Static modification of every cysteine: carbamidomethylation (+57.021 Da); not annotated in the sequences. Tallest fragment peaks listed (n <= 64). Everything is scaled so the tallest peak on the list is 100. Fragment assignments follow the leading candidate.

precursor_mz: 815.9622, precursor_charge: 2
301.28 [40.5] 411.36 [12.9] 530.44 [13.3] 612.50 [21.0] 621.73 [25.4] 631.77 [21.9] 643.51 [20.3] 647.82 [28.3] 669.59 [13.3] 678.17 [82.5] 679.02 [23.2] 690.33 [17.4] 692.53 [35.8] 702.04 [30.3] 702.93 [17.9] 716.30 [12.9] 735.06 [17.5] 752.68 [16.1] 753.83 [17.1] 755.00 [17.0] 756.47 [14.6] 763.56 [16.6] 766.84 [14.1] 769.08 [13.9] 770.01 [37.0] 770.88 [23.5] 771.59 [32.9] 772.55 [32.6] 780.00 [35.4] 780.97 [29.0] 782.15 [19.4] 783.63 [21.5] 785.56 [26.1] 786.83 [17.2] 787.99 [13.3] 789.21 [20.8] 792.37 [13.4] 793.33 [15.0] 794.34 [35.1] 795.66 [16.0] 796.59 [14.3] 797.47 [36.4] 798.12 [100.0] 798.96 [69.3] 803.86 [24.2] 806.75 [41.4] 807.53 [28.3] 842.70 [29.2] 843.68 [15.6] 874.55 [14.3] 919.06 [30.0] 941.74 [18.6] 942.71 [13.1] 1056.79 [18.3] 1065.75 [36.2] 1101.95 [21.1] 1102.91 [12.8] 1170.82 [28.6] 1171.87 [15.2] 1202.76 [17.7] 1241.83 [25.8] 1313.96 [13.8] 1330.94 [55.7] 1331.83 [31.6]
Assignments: 301.28 [y3 +PGK], 530.44 [y5 +TQ], 643.51 [y6 +L], 771.59 [y7 +K], 842.70 [y8 +A], 941.74 [y9 +V], 1056.79 [y10 +D], 1170.82 [y11 +N], 1241.83 [y12 +A], 621.73 [y12++], 678.17 [y13++ +L], 1202.76 [b11], 1330.94 [b12 +Q], 411.36 [y4-H2O], 806.75 [precursor-H2O++], 843.68 [y8 isotope], 942.71 [y9 isotope], 1171.87 [y11 isotope], 1331.83 [b12 isotope]
Interpretation: YLLANDVAKLTQPGK - 99%
Mods: none
Molecular formula: C74H123N19O22
Theoretical neutral mass: 1629.9090 Da
Matched intensity: 33%
Cleavages seen: 11 of 14
Order not fixed by the main ion series: Y1-L2, P13-K15

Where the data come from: Cleaved with trypsin. Fragmentation was carried out by CID, with LTQ Orbitrap Elite as the instrument. Low-resolution MS/MS; allow 0.5 m/z on fragment masses.